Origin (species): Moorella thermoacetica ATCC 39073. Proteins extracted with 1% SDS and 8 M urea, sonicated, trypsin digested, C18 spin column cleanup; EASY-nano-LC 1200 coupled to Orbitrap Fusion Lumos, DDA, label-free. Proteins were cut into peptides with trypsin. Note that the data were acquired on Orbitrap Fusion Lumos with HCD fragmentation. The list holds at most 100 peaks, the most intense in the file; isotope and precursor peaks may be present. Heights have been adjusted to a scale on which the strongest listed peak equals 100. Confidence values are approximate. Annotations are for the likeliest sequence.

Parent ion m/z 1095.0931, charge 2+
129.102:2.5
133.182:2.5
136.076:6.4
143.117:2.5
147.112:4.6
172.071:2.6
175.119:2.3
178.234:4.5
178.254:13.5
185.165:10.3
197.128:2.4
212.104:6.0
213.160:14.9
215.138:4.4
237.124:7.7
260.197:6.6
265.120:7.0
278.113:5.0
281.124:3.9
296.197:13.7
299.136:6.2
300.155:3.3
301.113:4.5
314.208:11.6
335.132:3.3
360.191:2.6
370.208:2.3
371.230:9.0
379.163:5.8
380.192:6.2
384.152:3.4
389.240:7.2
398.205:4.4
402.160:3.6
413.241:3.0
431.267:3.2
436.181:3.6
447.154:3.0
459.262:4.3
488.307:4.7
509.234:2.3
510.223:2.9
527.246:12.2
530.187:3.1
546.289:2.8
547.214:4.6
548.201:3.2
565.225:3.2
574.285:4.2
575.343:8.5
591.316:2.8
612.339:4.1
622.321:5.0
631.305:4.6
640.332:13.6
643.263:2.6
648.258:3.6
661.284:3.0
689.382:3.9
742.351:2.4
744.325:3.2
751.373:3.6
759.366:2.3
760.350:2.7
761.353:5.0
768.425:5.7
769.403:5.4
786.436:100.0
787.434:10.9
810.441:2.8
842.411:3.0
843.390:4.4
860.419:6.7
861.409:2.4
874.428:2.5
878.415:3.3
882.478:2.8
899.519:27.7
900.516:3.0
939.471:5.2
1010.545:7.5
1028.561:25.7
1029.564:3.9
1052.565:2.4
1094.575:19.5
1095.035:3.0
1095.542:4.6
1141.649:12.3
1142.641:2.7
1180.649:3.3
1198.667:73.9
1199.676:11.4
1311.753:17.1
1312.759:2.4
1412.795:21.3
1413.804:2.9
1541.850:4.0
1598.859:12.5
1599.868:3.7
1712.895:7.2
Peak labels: 147.112 y_1, 260.197 y_2, 389.240 y_3, 488.307 y_4, 575.343 y_5, 689.382 y_6, 786.436 y_7, 899.519 y_8, 1028.561 y_9, 1141.649 y_10, 1198.667 y_11, 1311.753 y_12, 1412.795 y_13, 1541.850 y_14, 1598.859 y_15, 1712.895 y_16, 213.160 b_2, 314.208 b_3, 591.316 b_5, 129.102 y_1-H2O, 371.230 y_3-H2O, 768.425 y_7-H2O, 769.403 y_7-NH3, 1010.545 y_9-H2O, 1180.649 y_11-H2O, 296.197 b_3-H2O, 459.262 b_4-H2O, 574.285 b_5-NH3, 631.305 b_6-NH3, 759.366 b_7-H2O, 760.350 b_7-NH3, 860.419 b_8-H2O, 185.165 a_2, 172.071 internal NG, 197.128 internal LT-H2O, 212.104 internal PN, 215.138 internal LT, 237.124 internal TY-CO, 265.120 internal TY, 278.113 internal YN, 281.124 internal PNS-H2O, 299.136 internal PNS, 300.155 internal GIE, 301.113 internal NGE, 335.132 internal YNG, 379.163 internal TYN, 398.205 internal PNSV, 402.160 internal NGET, 413.241 internal IGIE, 436.181 internal TYNG, 527.246 internal PNSVE, 640.332 internal PNSVEL, 136.076 Y immonium, 787.434 y_7 M+1, 900.516 y_8 M+1, 1029.564 y_9 M+1, 1199.676 y_11 M+1, 1312.759 y_12 M+1, 1413.804 y_13 M+1, 1599.868 y_15 M+1
Ranking:
1. VLTYNGETIGIELPNSVELK 99%
Chemical formula: C98H161N23O33
Calculated mass: 2188.1627 Da
Share of listed intensity explained: 79%
Backbone bonds with an ion: 18 of 19
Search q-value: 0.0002
Protein: Elongation factor P (efp, Q2RI92)
Position in protein: 113-132
Organism: Moorella thermoacetica
Peptide ends: one end was not made by the enzyme